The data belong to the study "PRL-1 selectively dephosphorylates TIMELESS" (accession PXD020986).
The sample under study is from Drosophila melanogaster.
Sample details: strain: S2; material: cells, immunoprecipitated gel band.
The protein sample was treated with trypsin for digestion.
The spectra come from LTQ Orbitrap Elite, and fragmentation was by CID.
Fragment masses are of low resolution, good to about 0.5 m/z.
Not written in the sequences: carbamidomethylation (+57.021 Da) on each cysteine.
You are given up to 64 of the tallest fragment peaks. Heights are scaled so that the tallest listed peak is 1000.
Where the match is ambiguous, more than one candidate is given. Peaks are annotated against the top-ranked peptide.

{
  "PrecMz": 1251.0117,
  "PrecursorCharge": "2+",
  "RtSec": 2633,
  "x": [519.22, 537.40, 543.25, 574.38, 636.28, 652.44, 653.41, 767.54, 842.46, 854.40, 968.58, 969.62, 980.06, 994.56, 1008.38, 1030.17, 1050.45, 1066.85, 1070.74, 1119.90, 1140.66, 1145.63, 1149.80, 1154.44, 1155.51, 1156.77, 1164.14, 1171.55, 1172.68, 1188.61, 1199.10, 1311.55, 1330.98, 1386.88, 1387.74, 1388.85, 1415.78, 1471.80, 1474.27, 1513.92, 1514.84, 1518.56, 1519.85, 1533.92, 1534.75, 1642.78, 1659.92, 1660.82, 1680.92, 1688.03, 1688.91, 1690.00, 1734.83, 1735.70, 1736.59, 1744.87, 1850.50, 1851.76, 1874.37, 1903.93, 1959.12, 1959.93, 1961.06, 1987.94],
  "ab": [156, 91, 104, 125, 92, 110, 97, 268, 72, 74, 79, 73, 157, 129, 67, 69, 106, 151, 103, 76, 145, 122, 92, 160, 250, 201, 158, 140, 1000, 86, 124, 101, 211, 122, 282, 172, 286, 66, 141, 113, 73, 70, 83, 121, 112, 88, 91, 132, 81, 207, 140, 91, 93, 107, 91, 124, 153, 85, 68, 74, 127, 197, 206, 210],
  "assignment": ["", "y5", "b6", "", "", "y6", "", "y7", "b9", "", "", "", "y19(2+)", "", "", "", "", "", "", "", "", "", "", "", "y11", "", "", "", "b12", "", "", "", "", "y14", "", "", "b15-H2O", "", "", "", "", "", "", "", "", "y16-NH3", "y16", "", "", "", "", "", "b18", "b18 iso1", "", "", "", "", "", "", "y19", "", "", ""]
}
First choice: (fo)-TGPSGDPSDCIGSSSTTVDDEGFGK (prob. 20%) or TGPS(fo)GDPSDCIGSSSTTVDDEGFGK (prob. 10%)
The fragments leave the site open.